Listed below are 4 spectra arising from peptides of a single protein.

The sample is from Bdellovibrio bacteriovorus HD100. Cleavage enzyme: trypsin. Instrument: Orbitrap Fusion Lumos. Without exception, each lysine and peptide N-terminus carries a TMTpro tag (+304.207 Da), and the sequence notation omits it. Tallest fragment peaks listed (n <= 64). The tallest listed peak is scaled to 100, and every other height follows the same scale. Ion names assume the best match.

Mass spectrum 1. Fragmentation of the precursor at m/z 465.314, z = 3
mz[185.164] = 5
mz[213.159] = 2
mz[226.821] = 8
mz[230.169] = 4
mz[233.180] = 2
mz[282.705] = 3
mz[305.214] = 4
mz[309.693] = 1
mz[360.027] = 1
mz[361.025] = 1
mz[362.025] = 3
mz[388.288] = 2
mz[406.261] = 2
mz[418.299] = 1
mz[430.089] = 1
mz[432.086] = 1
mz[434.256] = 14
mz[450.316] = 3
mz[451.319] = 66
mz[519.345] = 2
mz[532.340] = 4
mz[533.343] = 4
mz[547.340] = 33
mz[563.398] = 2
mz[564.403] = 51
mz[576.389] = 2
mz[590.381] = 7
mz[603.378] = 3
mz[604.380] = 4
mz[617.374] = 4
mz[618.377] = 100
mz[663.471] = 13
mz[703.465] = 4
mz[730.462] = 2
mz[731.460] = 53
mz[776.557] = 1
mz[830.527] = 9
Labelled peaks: 185.164 = int IV-CO | 213.159 = int IV | 282.705 = y2++ | 305.214 = whole tag | 406.261 = a1 | 434.256 = b1 | 451.319 = y1 | 519.345 = a2 | 547.340 = b2 | 564.403 = y2 | 590.381 = a3 | 618.377 = b3 | 663.471 = y3 | 703.465 = a4 | 731.460 = b4 | 776.557 = y4 | 830.527 = b5
Likeliest peptide: ELAIVLK (good, 95%)

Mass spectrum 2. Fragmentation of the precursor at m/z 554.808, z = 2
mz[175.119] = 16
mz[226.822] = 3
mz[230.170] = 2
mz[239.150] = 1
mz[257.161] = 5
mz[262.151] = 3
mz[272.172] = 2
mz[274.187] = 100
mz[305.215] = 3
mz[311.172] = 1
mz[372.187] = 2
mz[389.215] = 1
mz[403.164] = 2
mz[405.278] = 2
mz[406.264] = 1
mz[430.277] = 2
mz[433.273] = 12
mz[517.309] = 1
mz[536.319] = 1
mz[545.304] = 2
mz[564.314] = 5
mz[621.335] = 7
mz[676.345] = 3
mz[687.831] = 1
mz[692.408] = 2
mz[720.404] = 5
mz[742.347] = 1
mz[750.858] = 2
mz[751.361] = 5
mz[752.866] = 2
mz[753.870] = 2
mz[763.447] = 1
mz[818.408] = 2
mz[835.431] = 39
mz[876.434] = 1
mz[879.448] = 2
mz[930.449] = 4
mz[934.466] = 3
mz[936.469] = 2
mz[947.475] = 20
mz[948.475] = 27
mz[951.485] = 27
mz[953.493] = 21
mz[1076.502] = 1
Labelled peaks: 175.119 = y1 | 257.161 = y2-NH3 | 274.187 = y2 | 305.215 = whole tag | 372.187 = y3-NH3 | 389.215 = y3 | 403.164 = int MGVD | 405.278 = a1 | 433.273 = b1 | 536.319 = a2 | 545.304 = y5 | 564.314 = b2 | 621.335 = b3 | 676.345 = y6 | 692.408 = a4 | 720.404 = b4 | 818.408 = b5-NH3 | 835.431 = b5
Likeliest peptide: QMGVDVR (firm, 99%)

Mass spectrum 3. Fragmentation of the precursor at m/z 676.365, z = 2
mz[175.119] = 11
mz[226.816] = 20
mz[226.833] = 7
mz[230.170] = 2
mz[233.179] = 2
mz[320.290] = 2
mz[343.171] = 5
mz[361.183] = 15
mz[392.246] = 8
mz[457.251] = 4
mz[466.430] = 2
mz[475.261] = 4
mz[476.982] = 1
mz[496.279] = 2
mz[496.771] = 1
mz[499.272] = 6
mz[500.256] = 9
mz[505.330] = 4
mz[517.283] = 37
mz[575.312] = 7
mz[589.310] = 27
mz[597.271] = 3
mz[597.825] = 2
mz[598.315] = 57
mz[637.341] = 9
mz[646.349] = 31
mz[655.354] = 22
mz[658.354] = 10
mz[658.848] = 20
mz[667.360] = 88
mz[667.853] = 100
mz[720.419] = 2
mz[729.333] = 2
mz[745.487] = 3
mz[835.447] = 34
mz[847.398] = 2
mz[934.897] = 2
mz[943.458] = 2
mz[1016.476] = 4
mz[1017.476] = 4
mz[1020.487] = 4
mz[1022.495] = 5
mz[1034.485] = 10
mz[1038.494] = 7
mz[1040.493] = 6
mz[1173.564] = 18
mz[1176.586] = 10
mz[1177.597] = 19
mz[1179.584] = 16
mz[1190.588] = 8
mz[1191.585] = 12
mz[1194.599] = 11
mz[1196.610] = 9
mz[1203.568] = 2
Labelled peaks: 175.119 = y1 | 343.171 = y3-H2O | 361.183 = y3 | 392.246 = b1 | 496.279 = b6++ | 499.272 = y4-H2O | 500.256 = y4-NH3 | 505.330 = b2 | 517.283 = y4 | 589.310 = b8++ | 667.360 = prec-H2O++ | 667.853 = prec-NH3++ | 720.419 = b4 | 729.333 = y6-NH3 | 835.447 = b5 | 847.398 = y7 | 943.458 = y8-NH3
Likeliest peptide: SLTNDRGER (firm, 99%)

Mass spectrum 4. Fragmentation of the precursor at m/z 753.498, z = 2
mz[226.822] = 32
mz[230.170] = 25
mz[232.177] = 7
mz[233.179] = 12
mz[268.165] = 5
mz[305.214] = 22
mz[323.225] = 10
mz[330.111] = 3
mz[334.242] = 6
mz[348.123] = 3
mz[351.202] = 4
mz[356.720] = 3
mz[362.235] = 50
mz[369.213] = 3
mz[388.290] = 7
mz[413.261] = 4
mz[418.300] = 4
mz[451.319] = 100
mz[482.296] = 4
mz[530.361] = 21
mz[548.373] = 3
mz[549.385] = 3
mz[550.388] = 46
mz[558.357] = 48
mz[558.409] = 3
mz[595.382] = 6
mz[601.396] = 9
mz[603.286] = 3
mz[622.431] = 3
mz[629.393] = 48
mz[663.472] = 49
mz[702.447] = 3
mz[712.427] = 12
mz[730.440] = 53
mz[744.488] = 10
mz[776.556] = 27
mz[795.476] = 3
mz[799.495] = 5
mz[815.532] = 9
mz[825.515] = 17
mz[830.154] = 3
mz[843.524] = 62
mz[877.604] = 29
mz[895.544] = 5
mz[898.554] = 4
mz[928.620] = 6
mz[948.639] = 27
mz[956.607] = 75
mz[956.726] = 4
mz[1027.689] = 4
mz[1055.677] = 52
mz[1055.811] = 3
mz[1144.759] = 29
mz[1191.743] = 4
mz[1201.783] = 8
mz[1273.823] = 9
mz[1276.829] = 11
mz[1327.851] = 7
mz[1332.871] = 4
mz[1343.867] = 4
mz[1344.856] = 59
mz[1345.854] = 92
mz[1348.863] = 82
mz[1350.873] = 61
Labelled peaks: 268.165 = int PVA | 305.214 = whole tag | 334.242 = a1 | 362.235 = b1 | 369.213 = int PVAT | 451.319 = y1 | 482.296 = int PVATL | 530.361 = a3 | 550.388 = y2 | 558.357 = b3 | 595.382 = int PVATLL | 601.396 = a4 | 629.393 = b4 | 663.472 = y3 | 702.447 = a5 | 712.427 = b5-H2O | 730.440 = b5 | 744.488 = prec-H2O++ | 776.556 = y4 | 815.532 = a6 | 825.515 = b6-H2O | 843.524 = b6 | 877.604 = y5 | 948.639 = y6 | 956.607 = b7 | 1055.677 = b8 | 1144.759 = y8
Likeliest peptide: GPVATLLVK (firm, 99%)

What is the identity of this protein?
Translation initiation factor IF-2 (infB, Q6MMS6).

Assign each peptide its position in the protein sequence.
GPVATLLVK (660-668), SLTNDRGER (689-697), ELAIVLK (769-775), QMGVDVR (841-847).

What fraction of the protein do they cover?
3% coverage, from 32 of 975 residues.